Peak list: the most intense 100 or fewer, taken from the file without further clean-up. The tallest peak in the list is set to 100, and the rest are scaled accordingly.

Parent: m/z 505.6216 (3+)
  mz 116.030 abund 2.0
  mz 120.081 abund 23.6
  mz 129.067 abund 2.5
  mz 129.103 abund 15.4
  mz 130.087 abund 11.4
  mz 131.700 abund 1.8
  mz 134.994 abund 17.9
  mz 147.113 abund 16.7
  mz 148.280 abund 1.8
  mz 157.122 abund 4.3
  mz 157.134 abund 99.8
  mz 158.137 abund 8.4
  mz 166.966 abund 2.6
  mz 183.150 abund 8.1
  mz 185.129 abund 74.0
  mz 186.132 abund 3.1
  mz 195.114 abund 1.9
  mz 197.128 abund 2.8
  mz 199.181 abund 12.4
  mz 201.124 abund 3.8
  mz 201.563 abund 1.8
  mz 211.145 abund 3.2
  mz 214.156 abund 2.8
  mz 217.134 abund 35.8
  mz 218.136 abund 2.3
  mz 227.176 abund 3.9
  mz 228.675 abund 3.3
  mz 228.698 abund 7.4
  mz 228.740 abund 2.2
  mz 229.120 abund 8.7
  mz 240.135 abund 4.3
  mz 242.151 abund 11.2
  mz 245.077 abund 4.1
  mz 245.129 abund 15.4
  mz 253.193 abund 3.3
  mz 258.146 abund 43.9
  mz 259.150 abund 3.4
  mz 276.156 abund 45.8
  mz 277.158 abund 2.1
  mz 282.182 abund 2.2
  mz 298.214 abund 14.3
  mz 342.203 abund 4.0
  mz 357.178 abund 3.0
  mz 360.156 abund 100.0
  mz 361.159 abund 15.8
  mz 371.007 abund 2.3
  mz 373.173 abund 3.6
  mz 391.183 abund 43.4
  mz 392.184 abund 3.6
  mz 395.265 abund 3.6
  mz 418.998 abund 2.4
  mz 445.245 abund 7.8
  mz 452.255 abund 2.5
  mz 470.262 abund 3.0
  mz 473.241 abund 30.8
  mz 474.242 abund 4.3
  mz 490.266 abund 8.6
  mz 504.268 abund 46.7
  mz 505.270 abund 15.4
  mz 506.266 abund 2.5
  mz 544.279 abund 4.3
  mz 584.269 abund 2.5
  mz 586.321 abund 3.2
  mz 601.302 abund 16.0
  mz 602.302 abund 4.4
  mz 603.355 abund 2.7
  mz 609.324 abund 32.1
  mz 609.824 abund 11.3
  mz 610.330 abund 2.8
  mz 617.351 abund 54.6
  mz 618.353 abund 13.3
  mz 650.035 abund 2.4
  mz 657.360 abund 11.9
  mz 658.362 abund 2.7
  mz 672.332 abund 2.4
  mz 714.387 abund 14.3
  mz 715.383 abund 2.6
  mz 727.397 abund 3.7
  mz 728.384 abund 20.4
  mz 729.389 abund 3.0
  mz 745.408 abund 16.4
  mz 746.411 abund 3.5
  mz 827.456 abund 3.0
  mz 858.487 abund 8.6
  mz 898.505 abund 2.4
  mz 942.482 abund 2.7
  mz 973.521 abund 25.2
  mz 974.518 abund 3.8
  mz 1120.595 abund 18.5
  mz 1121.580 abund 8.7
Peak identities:
- 147.11: y1+
- 276.16: y2+
- 391.18: y3+
- 617.35: y5+
- 745.41: y6+
- 858.49: y7+
- 973.52: y8+
- 1120.60: y9+
- 609.32: y10++
- 185.13: b2+
- 298.21: b3+
- 395.27: b4+
- 657.36: b6+
- 898.51: b8+
- 129.10: y1-H2O+
- 130.09: y1-NH3+
- 258.15: y2-H2O+
- 373.17: y3-H2O+
- 727.40: y6-H2O+
- 728.38: y6-NH3+
- 157.13: a2+
- 183.15: internal LP-CO
- 199.18: internal IL-CO
- 201.12: internal DL-CO
- 211.15: internal LP
- 214.16: internal LQ-CO
- 217.13: internal PF-CO
- 227.18: internal IL
- 229.12: internal DL
- 242.15: internal LQ
- 245.08: internal DE
- 245.13: internal PF
- 342.20: internal IID
- 357.18: internal DLQ
- 360.16: internal PFD
- 470.26: internal DLQI
- 473.24: internal LPFD
- 601.30: internal PFDLQ
- 714.39: internal PFDLQI
- 120.08: immonium F
- 158.14: a2+ isotope
- 186.13: b2+ isotope
- 218.14: internal PF-CO isotope
- 259.15: y2-H2O+ isotope
- 277.16: y2+ isotope
- 361.16: internal PFD isotope
- 392.18: y3+ isotope
- 474.24: internal LPFD isotope
- 602.30: internal PFDLQ isotope
- 609.82: y10++ isotope
- 610.33: y10++ 2nd isotope
- 618.35: y5+ isotope
- 658.36: b6+ isotope
- 729.39: y6-NH3+ isotope
- 746.41: y6+ isotope
- 974.52: y8+ isotope
Proposed peptide: AILPFDLQIIDEK
Certainty: 99%
Mods: none
Molecular formula: C71H115N15O21
Monoisotopic mass: 1513.8392 Da
Precursor error: +2.5 ppm
Cleavages seen: 10 of 12
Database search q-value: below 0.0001
Protein's organism: Mus musculus
Measured neutral mass: 1513.843 Da
Residues the ladder does not order: A1-I2

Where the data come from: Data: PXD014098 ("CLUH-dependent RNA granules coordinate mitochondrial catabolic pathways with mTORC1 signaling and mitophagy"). Taxon: Mus musculus. Conditions of this sample: material: primary hepatocytes; genotype: liver-specific Cluh knockout. The proteins had been digested by trypsin. Which instrument and fragmentation? Q Exactive and HCD.